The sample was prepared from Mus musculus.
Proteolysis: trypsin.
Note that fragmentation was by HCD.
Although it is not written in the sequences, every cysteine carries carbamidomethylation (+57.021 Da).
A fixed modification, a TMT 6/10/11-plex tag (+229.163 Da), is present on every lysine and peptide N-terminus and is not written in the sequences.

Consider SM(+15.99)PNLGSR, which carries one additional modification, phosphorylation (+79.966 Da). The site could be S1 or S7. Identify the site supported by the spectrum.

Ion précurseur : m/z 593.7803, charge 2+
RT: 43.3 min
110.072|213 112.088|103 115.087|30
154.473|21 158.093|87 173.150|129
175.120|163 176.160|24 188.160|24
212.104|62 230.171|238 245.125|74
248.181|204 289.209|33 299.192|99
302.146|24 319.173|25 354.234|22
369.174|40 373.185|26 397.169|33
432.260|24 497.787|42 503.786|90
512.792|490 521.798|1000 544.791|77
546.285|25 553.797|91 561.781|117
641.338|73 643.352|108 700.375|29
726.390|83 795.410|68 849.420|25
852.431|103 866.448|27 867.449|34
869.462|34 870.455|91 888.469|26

Putting the modification on S1 matches y3 at 319.173, b1 at 397.169 and y6 at 643.352; putting it on S7 does not. S(+79.97)M(+15.99)PNLGSR, with S1 as the site.

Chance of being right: 99%
Explained peaks:
112.09: immonium R-NH3
158.09: y1-NH3
175.12: y1
230.17: cleaved tag
245.13: y2-NH3
302.15: y3-NH3
319.17: y3
369.17: a1
397.17: b1
432.26: y4
544.79: precursor-H3PO4^2
561.78: precursor-CH4SO^2
643.35: y6
726.39: y7-CH4SO